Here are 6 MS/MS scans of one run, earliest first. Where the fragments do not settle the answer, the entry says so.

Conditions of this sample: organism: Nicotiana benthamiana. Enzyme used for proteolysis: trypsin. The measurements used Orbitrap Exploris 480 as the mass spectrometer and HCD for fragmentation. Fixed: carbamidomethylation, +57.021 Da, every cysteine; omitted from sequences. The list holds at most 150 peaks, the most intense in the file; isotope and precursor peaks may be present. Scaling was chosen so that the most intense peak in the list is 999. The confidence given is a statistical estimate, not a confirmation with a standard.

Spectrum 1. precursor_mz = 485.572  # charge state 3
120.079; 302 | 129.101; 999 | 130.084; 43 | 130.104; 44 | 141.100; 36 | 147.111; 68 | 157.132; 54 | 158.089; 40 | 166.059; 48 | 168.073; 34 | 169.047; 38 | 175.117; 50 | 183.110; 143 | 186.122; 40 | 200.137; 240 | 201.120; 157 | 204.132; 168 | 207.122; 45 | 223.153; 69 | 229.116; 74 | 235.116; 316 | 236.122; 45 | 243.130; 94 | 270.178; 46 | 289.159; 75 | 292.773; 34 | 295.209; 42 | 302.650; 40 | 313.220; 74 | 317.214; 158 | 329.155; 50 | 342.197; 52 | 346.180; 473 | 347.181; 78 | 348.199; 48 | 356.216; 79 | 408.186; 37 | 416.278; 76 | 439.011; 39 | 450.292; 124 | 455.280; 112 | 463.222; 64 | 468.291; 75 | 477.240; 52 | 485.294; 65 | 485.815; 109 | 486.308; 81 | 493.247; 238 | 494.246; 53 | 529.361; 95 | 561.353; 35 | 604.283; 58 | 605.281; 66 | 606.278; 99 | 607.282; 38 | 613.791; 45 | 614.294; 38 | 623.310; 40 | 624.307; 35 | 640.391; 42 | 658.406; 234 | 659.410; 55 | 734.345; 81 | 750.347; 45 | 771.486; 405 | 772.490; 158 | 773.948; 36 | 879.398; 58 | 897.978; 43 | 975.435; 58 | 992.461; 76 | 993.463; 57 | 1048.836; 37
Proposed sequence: LDPHIEEQFGGGR
Est. probability: 0.75
Other candidates: LDPHLEEQFGGGR (0.20)
Neutral mass: 1453.694 Da
Labelled peaks, taking the likeliest candidate:
  175.117 y1
  289.159 y3
  346.180 y4
  493.247 y5
  750.347 y7
  992.461 y9
  613.791 y11²⁺
  229.116 b2
  463.222 b4
  158.089 y1-NH3
  329.155 y4-NH3
  604.283 y6-NH3
  975.435 y9-NH3
  605.281 y11-NH3²⁺
  201.120 a2
  348.199 PHI internal
  477.240 PHIE internal
  606.278 PHIEE internal
  120.079 imm F
  347.181 y4 M+1
  494.246 y5 M+1
  607.282 PHIEE internal M+1
  614.294 y11²⁺ M+1
  993.463 y9 M+1

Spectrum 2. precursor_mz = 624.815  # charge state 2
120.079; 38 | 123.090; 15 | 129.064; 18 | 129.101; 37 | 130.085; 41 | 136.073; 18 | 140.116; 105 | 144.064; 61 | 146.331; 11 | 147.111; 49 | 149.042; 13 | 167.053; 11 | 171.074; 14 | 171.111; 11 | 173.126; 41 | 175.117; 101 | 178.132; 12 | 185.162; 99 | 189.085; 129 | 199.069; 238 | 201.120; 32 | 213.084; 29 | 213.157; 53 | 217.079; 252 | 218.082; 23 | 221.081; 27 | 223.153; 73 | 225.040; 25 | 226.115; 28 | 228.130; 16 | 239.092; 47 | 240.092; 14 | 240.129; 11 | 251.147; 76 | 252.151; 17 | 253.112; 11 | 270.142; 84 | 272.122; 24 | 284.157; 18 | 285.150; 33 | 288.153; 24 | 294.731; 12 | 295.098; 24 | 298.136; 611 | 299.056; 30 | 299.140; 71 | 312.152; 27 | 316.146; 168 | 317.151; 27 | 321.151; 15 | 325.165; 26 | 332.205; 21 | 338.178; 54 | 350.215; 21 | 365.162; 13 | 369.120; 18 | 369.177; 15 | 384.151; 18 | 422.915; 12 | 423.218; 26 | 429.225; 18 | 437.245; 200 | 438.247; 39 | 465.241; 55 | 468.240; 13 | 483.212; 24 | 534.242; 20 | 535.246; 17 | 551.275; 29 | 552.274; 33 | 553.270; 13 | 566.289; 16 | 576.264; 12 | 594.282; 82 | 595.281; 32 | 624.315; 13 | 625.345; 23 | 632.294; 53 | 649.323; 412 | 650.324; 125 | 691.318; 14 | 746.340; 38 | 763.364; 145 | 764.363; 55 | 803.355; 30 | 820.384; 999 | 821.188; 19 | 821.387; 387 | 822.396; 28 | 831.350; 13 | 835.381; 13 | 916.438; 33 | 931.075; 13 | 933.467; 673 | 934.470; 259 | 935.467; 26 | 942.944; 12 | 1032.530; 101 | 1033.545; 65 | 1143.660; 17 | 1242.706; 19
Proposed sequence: DTVLGNPDVYR
Est. probability: 0.99
Chemical formula: C54H85N15O19; Bonds covered: 9 of 10; Neutral mass: 1247.615 Da
Labelled peaks:
  175.117 y1
  338.178 y2
  437.245 y3
  552.274 y4
  649.323 y5
  325.165 y5²⁺
  763.364 y6
  820.384 y7
  933.467 y8
  1032.530 y9
  217.079 b2
  316.146 b3
  429.225 b4
  321.151 y2-NH3
  632.294 y5-NH3
  746.340 y6-NH3
  803.355 y7-NH3
  916.438 y8-NH3
  199.069 b2-H2O
  298.136 b3-H2O
  468.240 b5-H2O
  189.085 a2
  288.153 a3
  171.111 LG internal
  173.126 TV-CO internal
  185.162 VL-CO internal
  201.120 TV internal
  213.084 PD internal
  213.157 VL internal
  285.150 LGN internal
  312.152 PDV internal
  136.073 imm Y
  218.082 b2 M+1
  299.140 b3-H2O M+1
  317.151 b3 M+1
  438.247 y3 M+1
  650.324 y5 M+1
  764.363 y6 M+1
  821.387 y7 M+1
  822.396 y7 M+2
  934.470 y8 M+1
  935.467 y8 M+2

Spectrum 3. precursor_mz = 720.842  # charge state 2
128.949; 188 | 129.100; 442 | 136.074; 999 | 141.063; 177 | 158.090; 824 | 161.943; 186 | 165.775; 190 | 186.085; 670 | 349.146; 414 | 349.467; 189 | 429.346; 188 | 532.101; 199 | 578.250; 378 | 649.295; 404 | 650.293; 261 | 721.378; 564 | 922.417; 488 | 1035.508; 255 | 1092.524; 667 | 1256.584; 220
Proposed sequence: NAYGLSSVAGNMEK
Est. probability: 0.90
Chemical formula: C60H97N17O22S; Bonds covered: 6 of 13; Neutral mass: 1439.669 Da
Labelled peaks:
  578.250 y5
  649.295 y6
  922.417 y9
  1035.508 y10
  1092.524 y11
  186.085 b2
  349.146 b3
  129.100 y1-H2O
  158.090 a2
  136.074 imm Y
  650.293 y6 M+1

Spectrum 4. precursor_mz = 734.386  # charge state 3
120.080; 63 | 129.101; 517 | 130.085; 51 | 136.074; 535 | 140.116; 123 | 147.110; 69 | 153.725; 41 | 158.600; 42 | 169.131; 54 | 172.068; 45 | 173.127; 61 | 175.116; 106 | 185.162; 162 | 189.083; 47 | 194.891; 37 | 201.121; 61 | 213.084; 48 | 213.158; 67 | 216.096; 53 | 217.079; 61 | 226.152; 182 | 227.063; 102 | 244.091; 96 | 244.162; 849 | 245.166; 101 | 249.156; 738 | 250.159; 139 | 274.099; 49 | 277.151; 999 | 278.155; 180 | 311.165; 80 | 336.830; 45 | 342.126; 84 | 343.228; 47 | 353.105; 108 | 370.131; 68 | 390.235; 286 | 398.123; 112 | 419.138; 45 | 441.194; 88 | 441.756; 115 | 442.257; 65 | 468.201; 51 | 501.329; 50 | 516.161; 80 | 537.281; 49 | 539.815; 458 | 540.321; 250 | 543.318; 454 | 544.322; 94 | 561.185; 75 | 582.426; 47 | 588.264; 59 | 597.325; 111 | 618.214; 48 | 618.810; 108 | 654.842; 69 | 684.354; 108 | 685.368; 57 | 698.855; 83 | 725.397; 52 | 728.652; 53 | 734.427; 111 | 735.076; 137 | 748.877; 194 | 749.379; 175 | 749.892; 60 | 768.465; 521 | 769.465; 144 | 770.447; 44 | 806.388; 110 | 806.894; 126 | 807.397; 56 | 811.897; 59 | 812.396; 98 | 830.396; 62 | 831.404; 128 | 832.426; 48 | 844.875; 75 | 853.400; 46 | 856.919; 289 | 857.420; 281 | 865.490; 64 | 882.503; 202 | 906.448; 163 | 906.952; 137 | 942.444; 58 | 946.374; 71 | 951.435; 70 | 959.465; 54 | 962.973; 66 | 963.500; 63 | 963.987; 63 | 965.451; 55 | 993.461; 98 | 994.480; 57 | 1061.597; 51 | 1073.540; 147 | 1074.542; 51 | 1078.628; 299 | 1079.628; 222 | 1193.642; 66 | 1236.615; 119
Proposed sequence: IYIVTDTSDDPVNPKPGTLR
Est. probability: 0.99
Chemical formula: C97H157N25O33; Bonds covered: 12 of 19; Neutral mass: 2200.136 Da
Labelled peaks:
  175.116 y1
  543.318 y5
  768.465 y7
  882.503 y8
  441.756 y8²⁺
  1078.628 y10
  539.815 y10²⁺
  1193.642 y11
  597.325 y11²⁺
  654.842 y12²⁺
  748.877 y14²⁺
  806.388 y15²⁺
  856.919 y16²⁺
  906.448 y17²⁺
  962.973 y18²⁺
  277.151 b2
  390.235 b3
  865.490 y8-NH3
  1061.597 y10-NH3
  249.156 a2
  173.127 VT-CO internal
  185.162 IV-CO internal
  189.083 TS internal
  201.121 VT internal
  213.084 DP internal
  213.158 IV internal
  217.079 TD internal
  226.152 PK internal
  311.165 PVN internal
  419.138 DTSD internal
  136.074 imm Y
  250.159 a2 M+1
  278.155 b2 M+1
  442.257 y8²⁺ M+1
  540.321 y10²⁺ M+1
  544.322 y5 M+1
  749.379 y14²⁺ M+1
  769.465 y7 M+1
  806.894 y15²⁺ M+1
  807.397 y15²⁺ M+2
  857.420 y16²⁺ M+1
  906.952 y17²⁺ M+1
  1079.628 y10 M+1

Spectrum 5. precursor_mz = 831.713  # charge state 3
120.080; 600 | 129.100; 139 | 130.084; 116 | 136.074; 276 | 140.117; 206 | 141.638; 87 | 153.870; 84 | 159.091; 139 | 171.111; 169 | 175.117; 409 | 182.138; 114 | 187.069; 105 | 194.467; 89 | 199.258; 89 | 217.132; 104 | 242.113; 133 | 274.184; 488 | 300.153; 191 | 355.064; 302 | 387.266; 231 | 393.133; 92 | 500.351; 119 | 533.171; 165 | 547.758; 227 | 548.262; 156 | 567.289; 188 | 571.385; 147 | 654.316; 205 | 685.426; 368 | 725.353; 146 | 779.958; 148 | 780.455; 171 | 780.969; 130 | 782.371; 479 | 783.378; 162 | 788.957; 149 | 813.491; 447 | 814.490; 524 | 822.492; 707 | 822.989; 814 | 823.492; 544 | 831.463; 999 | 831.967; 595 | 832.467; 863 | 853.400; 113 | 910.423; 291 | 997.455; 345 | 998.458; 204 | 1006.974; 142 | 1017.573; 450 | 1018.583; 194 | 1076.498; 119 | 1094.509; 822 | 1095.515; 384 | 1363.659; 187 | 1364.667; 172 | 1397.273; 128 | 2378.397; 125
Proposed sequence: SEGDLMLNGAYFTPSGAGASASYAR
Est. probability: 0.90
Chemical formula: C107H161N29O38S; Bonds covered: 9 of 24; Neutral mass: 2492.117 Da
Labelled peaks:
  175.117 y1
  567.289 y5
  654.316 y6
  725.353 y7
  782.371 y8
  853.400 y9
  910.423 y10
  997.455 y11
  1094.509 y12
  547.758 y12²⁺
  1076.498 y12-H2O
  242.113 PSG internal
  120.080 imm F
  136.074 imm Y
  548.262 y12²⁺ M+1
  783.378 y8 M+1
  998.458 y11 M+1
  1095.515 y12 M+1

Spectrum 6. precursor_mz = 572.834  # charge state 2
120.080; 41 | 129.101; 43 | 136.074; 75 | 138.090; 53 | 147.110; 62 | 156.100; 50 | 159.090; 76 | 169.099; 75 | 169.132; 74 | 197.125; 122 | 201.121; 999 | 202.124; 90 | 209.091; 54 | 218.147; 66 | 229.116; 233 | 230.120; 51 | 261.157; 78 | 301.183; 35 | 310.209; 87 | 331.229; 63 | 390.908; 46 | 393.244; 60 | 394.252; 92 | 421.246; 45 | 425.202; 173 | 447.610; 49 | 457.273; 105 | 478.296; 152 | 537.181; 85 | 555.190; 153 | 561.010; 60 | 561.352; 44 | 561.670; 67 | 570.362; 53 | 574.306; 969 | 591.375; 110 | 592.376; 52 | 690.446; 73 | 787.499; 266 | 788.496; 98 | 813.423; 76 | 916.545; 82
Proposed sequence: DIEPVIFLAK
Est. probability: 0.99
Chemical formula: C55H89N11O15; Bonds covered: 8 of 9; Neutral mass: 1143.653 Da
Labelled peaks:
  147.110 y1
  218.147 y2
  331.229 y3
  478.296 y4
  591.375 y5
  690.446 y6
  787.499 y7
  394.252 y7²⁺
  916.545 y8
  229.116 b2
  129.101 y1-H2O
  201.121 a2
  169.132 PV-CO internal
  197.125 PV internal
  261.157 IF internal
  310.209 PVI internal
  457.273 PVIF internal
  120.080 imm F
  202.124 a2 M+1
  230.120 b2 M+1
  592.376 y5 M+1
  788.496 y7 M+1